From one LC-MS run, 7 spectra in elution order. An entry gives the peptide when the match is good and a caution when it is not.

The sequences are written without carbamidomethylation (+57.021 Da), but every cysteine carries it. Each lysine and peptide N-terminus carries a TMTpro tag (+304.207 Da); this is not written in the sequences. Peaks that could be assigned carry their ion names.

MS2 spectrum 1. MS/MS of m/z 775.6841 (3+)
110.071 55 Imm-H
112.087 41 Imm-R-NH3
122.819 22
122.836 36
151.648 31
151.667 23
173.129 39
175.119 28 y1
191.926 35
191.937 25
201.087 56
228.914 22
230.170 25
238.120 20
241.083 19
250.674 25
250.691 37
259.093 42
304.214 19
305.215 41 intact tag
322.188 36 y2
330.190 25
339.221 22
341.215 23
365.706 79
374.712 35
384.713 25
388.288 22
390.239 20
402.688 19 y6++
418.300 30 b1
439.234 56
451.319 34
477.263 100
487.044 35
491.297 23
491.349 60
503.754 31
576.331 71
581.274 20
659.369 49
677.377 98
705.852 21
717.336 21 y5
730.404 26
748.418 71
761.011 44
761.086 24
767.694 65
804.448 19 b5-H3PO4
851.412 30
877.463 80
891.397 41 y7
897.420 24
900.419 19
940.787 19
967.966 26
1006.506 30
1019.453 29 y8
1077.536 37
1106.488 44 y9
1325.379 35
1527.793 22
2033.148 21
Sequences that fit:
* LS[+79.9663]STETSQSQSSHEEFR via the M+1 peak, possible, 45%
* LSS[+79.9663]TETSQSQSSHEEFR via the M+1 peak, unlikely, 30%
* LSST[+79.9663]ETSQSQSSHEEFR via the M+1 peak, unlikely, 10%
* anything else, unlikely, 15%

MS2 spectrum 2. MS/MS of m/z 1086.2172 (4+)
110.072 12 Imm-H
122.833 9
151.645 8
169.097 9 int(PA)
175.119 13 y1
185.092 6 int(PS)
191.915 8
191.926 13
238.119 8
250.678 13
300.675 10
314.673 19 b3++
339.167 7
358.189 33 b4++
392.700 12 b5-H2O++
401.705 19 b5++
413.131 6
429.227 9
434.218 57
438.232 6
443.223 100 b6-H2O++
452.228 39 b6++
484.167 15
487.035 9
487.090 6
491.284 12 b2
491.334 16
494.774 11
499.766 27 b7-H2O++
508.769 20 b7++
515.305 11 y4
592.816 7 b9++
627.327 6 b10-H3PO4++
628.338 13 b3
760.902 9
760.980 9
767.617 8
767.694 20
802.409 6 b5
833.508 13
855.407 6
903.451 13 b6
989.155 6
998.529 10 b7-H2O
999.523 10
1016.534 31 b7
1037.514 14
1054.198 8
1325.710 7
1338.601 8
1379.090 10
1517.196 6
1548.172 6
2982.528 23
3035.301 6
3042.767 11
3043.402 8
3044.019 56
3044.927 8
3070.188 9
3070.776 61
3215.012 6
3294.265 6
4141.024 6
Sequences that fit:
* GEHSSTLPAS[+79.9663]T[+79.9663]PSYTSGTS[+79.9663]PTSLSSLEEDSDSSPSRR, unlikely, 10%
* GEHSSTLPAS[+79.9663]T[+79.9663]PSYTSGTSPTSLSSLEEDSDSS[+79.9663]PSRR, unlikely, 10%
* GEHSSTLPAS[+79.9663]T[+79.9663]PSYTSGTSPTSLSSLEEDS[+79.9663]DSSPSRR, unlikely, 5%
* GEHSSTLPAS[+79.9663]T[+79.9663]PSYTSGTSPTSLSSLEEDSDS[+79.9663]SPSRR, unlikely, 5%
* anything else, likely, 70%

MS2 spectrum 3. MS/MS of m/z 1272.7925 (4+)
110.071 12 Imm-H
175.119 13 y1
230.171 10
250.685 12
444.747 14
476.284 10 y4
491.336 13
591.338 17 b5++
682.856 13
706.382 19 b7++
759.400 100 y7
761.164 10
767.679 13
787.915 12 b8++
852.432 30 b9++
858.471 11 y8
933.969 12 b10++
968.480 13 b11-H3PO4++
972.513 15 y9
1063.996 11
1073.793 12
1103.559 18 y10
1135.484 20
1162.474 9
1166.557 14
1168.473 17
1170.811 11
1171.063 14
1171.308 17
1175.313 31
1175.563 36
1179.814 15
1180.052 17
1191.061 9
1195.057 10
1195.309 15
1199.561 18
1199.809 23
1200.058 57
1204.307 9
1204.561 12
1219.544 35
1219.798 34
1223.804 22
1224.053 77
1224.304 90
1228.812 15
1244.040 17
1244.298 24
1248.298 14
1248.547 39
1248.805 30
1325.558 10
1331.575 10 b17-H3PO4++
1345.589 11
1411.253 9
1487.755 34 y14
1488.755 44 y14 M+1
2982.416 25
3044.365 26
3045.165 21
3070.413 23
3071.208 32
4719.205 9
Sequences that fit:
* GEKEETEYEYS[+79.9663]GS[+79.9663]EEEDDSHGEEGEPSSIMNVPGESTLR via the M+1 peak, possible, 55%
* GEKEETEYEYS[+79.9663]GSEEEDDS[+79.9663]HGEEGEPSSIMNVPGESTLR via the M+1 peak, unlikely, 20%
* GEKEETEYEYSGS[+79.9663]EEEDDS[+79.9663]HGEEGEPSSIMNVPGESTLR via the M+1 peak, unlikely, 5%
* anything else, unlikely, 20%

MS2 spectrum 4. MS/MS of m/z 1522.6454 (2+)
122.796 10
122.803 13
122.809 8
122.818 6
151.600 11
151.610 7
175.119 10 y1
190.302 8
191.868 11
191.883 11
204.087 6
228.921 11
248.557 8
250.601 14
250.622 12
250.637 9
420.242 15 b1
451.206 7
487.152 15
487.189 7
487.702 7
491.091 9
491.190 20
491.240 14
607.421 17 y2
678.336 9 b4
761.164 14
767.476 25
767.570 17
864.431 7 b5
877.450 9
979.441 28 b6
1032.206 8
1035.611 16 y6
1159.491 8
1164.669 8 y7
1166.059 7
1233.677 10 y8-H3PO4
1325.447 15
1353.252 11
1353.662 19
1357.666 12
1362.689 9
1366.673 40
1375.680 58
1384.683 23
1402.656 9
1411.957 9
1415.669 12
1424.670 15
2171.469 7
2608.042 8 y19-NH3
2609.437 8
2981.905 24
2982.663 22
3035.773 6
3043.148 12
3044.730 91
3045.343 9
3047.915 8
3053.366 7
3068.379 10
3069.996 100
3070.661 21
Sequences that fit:
* DSGNWDT[+79.9663]SGS[+79.9663]ELS[+79.9663]EGELEKR, unlikely, 35%
* DSGNWDT[+79.9663]S[+79.9663]GSELS[+79.9663]EGELEKR, unlikely, 30%
* DSGNWDTS[+79.9663]GS[+79.9663]ELS[+79.9663]EGELEKR, unlikely, 25%
* anything else, unlikely, 10%

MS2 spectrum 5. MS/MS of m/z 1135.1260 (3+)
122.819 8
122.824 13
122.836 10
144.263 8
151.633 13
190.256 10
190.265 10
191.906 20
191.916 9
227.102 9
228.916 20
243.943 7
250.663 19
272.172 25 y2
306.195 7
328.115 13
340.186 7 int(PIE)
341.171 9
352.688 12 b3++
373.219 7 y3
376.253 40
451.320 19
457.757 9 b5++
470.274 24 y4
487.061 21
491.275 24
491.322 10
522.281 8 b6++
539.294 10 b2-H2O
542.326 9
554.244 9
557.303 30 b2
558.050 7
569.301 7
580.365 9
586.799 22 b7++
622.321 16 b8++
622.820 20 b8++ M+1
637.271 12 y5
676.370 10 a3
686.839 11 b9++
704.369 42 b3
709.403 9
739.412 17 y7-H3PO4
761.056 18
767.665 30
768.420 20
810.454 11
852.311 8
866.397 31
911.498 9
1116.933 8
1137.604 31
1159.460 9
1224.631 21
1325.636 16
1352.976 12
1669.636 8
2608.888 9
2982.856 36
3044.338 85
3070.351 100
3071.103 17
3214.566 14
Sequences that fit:
* DHFPIEEAEEEDTS[+79.9663]S[+79.9663]QEESIS[+79.9663]PTPR, possible, 40%
* DHFPIEEAEEEDT[+79.9663]S[+79.9663]SQEESIS[+79.9663]PTPR, unlikely, 30%
* DHFPIEEAEEEDT[+79.9663]SS[+79.9663]QEESIS[+79.9663]PTPR, unlikely, 25%

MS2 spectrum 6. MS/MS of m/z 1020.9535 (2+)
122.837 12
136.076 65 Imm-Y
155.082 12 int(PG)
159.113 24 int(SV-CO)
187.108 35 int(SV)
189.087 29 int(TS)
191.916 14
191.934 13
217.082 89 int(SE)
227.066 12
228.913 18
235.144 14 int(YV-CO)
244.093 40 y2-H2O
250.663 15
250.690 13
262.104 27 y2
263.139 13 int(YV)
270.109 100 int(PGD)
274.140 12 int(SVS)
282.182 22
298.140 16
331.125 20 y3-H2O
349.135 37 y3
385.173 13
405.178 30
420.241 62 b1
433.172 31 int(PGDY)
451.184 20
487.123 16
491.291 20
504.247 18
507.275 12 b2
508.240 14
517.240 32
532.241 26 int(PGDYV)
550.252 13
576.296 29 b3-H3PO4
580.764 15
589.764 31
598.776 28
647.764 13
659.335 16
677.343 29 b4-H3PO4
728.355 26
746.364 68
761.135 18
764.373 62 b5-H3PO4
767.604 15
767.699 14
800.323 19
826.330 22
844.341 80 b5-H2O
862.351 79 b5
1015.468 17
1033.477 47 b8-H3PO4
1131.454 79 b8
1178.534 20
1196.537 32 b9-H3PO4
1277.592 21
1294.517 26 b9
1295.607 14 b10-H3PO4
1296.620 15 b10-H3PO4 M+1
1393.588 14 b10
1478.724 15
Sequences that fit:
* DSS[+79.9663]TSPGDYVLSVSEN, possible, 55%
* DSSTS[+79.9663]PGDYVLSVSEN, unlikely, 30%
* DSST[+79.9663]SPGDYVLSVSEN, unlikely, 10%

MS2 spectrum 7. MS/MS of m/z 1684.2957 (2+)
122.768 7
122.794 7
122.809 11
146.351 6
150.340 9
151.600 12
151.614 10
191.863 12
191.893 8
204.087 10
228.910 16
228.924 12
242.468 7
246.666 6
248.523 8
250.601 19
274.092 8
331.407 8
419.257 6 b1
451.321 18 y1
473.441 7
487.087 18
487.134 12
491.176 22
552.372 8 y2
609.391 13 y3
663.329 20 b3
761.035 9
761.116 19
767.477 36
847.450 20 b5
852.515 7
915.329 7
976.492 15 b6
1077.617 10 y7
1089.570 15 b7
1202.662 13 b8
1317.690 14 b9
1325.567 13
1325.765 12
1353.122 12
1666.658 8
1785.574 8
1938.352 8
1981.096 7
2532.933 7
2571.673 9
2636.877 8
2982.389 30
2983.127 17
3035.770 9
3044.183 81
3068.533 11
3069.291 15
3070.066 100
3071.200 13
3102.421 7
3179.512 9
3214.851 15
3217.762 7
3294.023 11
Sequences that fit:
* NEDLAELLN[+0.9840]GM[+15.9949]DEELDS[+79.9663]PEELGTK via the M+1 peak, probable, 85%
* anything else, unlikely, 15%

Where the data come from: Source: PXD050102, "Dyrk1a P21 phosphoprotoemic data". The specimen is from Mus musculus. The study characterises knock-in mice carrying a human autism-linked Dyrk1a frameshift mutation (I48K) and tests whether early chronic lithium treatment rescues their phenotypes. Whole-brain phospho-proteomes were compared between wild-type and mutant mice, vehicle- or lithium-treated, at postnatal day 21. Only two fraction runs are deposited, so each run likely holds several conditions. Recorded for this sample: material: whole brain; time: postnatal day 21; extract: phosphopeptide immunoaffinity enrichment. Enzyme used for proteolysis: trypsin. The instrument was Orbitrap Fusion, and the fragmentation method was HCD.